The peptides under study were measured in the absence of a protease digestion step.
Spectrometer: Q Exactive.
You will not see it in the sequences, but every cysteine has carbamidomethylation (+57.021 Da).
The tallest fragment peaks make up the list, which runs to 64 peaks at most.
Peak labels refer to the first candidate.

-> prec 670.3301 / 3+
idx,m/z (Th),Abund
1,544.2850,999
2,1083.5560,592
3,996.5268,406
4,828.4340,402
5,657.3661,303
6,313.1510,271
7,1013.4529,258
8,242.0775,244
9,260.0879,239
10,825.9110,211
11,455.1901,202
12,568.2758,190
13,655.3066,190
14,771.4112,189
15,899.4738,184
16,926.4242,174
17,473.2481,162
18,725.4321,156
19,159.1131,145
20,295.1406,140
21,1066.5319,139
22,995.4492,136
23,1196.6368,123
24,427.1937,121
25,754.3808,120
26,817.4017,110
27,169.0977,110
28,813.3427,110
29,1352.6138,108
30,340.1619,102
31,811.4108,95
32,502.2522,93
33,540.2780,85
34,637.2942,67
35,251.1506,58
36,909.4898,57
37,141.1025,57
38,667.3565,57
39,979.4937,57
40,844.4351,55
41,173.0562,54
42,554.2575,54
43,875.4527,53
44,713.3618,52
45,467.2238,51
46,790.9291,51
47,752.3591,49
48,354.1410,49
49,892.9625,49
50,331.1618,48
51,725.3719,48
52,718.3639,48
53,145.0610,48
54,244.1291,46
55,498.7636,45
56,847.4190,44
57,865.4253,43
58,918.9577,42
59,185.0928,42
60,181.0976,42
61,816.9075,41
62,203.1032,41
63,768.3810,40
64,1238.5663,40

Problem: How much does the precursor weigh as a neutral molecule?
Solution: Subtract 1.00728 from the m/z and multiply the result by 3: 2007.968 Da.

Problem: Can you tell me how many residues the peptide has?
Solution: Residue count: 20.

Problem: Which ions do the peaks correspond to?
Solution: y_2 = 203.1032; y_4 = 473.2481; y_5 = 544.2850; y_6 = 657.3661; y_7 = 771.4112; y_8 = 828.4340; y_9 = 899.4738; y_10 = 996.5268; y_10²⁺ = 498.7636; y_11 = 1083.5560; y_12 = 1196.6368; y_13²⁺ = 667.3565; y_16²⁺ = 825.9110; y_17²⁺ = 875.4527; y_18²⁺ = 918.9577; b_2 = 173.0562; b_3 = 260.0879; b_8 = 813.3427; b_9 = 926.4242; b_10 = 1013.4529; b_13 = 1238.5663; b_14 = 1352.6138; y_2-H2O = 185.0928; y_7-NH3 = 754.3808; y_8-NH3 = 811.4108; y_10-NH3 = 979.4937; y_11-NH3 = 1066.5319; y_16-H2O²⁺ = 816.9075; y_16-NH3²⁺ = 817.4017; b_3-H2O = 242.0775; b_10-H2O = 995.4492; a_2 = 145.0610; internal PA-CO = 141.1025; internal PA = 169.0977; internal HI = 251.1506; internal SPAG = 313.1510; internal PAGN = 340.1619; internal TDH = 354.1410; internal TTDH = 455.1901; internal TDHI = 467.2238

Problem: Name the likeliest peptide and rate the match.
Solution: {"GDSVTTDHISPAGNIARNSP": "near certain"}